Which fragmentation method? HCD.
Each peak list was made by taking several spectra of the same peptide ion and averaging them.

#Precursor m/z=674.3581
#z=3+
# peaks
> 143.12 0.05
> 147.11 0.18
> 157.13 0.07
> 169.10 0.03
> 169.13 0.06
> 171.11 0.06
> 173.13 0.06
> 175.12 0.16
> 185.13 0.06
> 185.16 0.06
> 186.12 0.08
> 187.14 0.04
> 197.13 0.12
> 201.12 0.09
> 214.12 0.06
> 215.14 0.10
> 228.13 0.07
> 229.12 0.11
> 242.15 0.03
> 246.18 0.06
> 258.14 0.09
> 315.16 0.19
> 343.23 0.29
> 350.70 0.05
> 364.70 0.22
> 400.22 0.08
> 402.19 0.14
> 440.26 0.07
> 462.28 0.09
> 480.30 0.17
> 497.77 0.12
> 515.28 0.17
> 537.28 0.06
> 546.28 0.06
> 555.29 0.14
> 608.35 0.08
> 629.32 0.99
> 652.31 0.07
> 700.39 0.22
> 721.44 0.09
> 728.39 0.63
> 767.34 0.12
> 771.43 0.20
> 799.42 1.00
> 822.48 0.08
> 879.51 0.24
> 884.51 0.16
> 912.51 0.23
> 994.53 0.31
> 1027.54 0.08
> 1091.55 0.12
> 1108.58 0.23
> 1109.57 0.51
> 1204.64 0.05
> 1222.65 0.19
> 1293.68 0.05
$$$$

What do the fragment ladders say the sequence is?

The precursor at m/z 674.3581, charge 3+, has a neutral mass of 2020.052 Da.

y ions read from the C-terminal end; the starting point is water plus a proton (19.018):
y1 147.11: +128.09 = K
y2 246.18: +99.07 = V
y3 343.23: +97.05 = P
y4 480.30: +137.07 = H
y5 608.35: +128.05 = Q
y6 721.44: +113.09 = L/I
y7 822.48: +101.04 = T
y8 879.51: +57.03 = G
y9 994.53: +115.02 = possibly D
y10 1109.57: +115.04 = possibly D
y11 1222.65: +113.08 = L/I
y12 1293.68: +71.03 = A
Mass difference, last y ion to MH+: 727.38 = residues not identified by this step

b series | from N-terminus | start H+ (1.007):
b? 402.19: +401.18 = residues not identified by this step
b? 515.28: +113.09 = L/I
b? 629.32: +114.04 = N
b? 728.39: +99.07 = V
b? 799.42: +71.03 = A
b? 912.51: +113.09 = L/I
b? 1027.54: +115.03 = possibly D

The steps fix (401.18 Da)LNVAL(115.03 Da)(115.02 Da)GTLQHPVK, where a mass stands for residues that they leave open. L = Leu or Ile.

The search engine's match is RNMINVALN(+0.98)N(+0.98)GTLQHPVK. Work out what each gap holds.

The gap of 401.18 is RNM, calculated 401.185.
The gap of 115.03 is N(+0.98), calculated 115.027.
The gap of 115.02 is N(+0.98), calculated 115.027.
Peptide mass: 2020.052 Da (calculated).

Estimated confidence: 99%
Peak identities: b7 799.42; b5 629.32; b6 728.39; y10 1109.57; y9 994.53; y3 343.23; y8 879.51; b8 912.51; b6^2 364.70; a6 700.39; a7 771.43; b5^2 315.16; y11 1222.65; y1 147.11; y4 480.30; b4 515.28; a8 884.51; y10^2 555.29; b3 402.19; y10-H2O 1091.55; y9^2 497.77; PV internal 197.13; LN(+0.98) internal 229.12; TL internal 215.14; y4-H2O 462.28; y6 721.44; LN(+0.98)-CO internal 201.12; b4^2 258.14; NV-CO internal 186.12; b7^2 400.22; y5 608.35; y7 822.48; b9 1027.54; y8^2 440.26; AL-CO internal 157.13; IN internal 228.13; AL internal 185.13; PV-CO internal 169.13; y2 246.18; y10-H2O^2 546.28; VA internal 171.11; NV internal 214.12; VA-CO internal 143.12; y11-H2O 1204.64; y12 1293.68; TL-CO internal 187.14; LQ internal 242.15